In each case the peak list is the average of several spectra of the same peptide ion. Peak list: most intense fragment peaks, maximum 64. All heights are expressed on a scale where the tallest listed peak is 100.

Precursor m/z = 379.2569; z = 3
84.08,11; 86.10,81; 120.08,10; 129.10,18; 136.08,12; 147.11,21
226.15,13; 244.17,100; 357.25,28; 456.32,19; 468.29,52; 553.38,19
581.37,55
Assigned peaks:
  147.11 y1 +K
  244.17 y2 +P
  357.25 y3 +L
  456.32 y4 +V
  468.29 b4
  581.37 b5 +L
  129.10 y1-H2O
  226.15 y2-H2O
  553.38 a5
  84.08 immonium K-NH3
  86.10 immonium L/I
First choice: TRPLLVVLPK (0.99)
Monoisotopic mass: 1134.7489 Da
Matched intensity: 95%
Backbone bonds with an ion: 6 of 9
Residues whose order the peaks leave open: T1-L4

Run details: Sample species: Escherichia coli. Ion dissociation was performed by HCD.